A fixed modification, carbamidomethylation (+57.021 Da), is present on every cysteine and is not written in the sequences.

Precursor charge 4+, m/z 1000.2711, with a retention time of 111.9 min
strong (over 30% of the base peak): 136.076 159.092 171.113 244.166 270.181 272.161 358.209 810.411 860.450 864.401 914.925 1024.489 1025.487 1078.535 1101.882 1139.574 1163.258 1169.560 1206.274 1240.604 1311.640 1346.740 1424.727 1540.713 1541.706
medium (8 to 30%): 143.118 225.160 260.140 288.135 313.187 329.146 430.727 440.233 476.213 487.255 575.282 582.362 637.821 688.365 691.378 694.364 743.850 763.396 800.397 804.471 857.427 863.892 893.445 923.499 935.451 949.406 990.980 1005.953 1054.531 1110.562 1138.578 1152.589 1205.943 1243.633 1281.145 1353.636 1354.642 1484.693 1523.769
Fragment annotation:
- y7, 763.40
- y8 +P, 860.45
- y8^2, 430.73
- y12, 1346.74
- y15^2 +HDD, 857.43
- y19^2, 1110.56
- y30^3, 1101.88
- y31^3 +L, 1139.57
- y32^3 +A, 1163.26
- y33^3 +Q, 1205.94
- y34^3 +L, 1243.63
- b2 +VA, 171.11
- b3 +V, 270.18
- b6 +LQA, 582.36
- y4-NH3, 487.26
- a2, 143.12
- internal LAS, 272.16
- internal LQA, 313.19
- Y immonium, 136.08
- y33^3 M+1, 1206.27
Possible identities:
#1 VAVLQALASTVNRDPTAAPYVFHDDPYLIPTSALESR | strong
Mods: none
Elemental formula: C180H281N47O56
Precursor error: -0.8 ppm
Share of listed intensity explained: 36%
Bond coverage: 11 of 36
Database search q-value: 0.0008
Precursor neutral mass: 3997.055 Da
Residues whose order the peaks leave open: V1-A2, A8-A18, P19-F22, H23-D25, P26-I29, T31-R37
Probably co-isolated: FDGGVVIAADMLGSYGSLAR, charge 2, m/z 1000.00; its peaks: b5 476.21, b6 575.28, b7 688.37, y8 810.41, y9 923.50, y10 1054.53, y11 1169.56, y12 1240.60, y13 1311.64, y14 1424.73

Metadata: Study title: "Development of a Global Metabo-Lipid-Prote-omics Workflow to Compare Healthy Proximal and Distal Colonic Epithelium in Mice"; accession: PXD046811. The sample originates from Mus musculus. Recorded for this sample: genotype: wild type; health: healthy. The peptides result from digestion with trypsin. For these measurements the instrument was Q Exactive HF-X and fragmentation was done by HCD.